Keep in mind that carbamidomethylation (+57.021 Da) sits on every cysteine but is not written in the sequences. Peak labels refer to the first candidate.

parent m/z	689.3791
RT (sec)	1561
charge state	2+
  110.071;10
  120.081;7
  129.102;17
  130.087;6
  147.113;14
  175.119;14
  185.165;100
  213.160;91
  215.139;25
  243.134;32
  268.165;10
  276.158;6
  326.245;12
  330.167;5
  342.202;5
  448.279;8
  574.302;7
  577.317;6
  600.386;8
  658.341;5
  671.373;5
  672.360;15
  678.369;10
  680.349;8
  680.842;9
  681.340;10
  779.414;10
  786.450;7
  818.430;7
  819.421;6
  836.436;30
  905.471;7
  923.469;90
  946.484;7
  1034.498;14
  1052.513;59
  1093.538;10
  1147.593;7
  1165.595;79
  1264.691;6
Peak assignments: 129.102: y1-H2O; 130.087: y1-NH3; 147.113: y1; 185.165: a2; 213.160: b2; 215.139: int TL; 243.134: int LE; 326.245: b3; 330.167: int LES; 342.202: int VLE; 448.279: y4; 574.302: y11-H2O^2; 577.317: y5; 678.369: y6; 779.414: y7; 818.430: y8-H2O; 836.436: y8; 923.469: y9; 1034.498: y10-H2O; 1052.513: y10; 1147.593: y11-H2O; 1165.595: y11
Leading candidate: LVLESGTTESTLK
Probability correct: 99%
Monoisotopic mass: 1376.7399 Da | Precursor mass error: +2.7 ppm | Bonds covered: 9 of 12 | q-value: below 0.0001 | Measured neutral mass: 1376.744 Da | Stretches of unproven order: L1-V2, S10-L12

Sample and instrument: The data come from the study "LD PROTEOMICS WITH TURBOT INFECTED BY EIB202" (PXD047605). Sample origin: Scophthalmus maximus. Experimental condition: material: liver lipid droplets; time: 48 hours post-injection; treatment: PBS injection (control). The peptides come from proteins digested with trypsin. Tandem mass spectra were obtained on Q Exactive HF by means of HCD fragmentation.